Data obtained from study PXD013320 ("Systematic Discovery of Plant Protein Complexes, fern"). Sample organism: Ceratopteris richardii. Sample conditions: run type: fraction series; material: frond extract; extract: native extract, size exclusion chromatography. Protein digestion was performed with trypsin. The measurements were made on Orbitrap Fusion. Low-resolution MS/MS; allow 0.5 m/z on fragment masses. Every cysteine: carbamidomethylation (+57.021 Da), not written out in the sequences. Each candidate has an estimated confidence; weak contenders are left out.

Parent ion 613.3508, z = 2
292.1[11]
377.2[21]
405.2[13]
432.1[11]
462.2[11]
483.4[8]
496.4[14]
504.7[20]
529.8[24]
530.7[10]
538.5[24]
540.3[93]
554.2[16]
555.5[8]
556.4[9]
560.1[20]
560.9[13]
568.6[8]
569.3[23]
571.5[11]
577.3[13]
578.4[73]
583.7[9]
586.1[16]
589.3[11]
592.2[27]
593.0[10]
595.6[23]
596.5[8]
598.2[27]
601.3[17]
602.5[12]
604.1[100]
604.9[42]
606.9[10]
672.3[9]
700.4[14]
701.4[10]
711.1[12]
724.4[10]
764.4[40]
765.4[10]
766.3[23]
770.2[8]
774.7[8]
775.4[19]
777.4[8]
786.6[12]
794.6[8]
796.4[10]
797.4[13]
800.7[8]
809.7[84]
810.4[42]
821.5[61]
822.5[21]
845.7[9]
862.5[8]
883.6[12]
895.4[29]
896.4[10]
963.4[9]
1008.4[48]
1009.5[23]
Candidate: AYGIGPLPNPVK, secure
PTMs: none; Calculated mass: 1224.6867 Da; Error: +0.3 ppm; Intensity explained: 26%; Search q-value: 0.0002
Interpreted peaks:
prec-H2O++	604.1
y_8	821.5
y_7	764.4
a_4	377.2
y_8 isotope	822.5
y_5	554.2
y_10++	496.4
b_4	405.2
b_9	883.6
b_5	462.2
b_3	292.1
y_7 isotope	765.4
b_10-NH3	963.4
b_7	672.3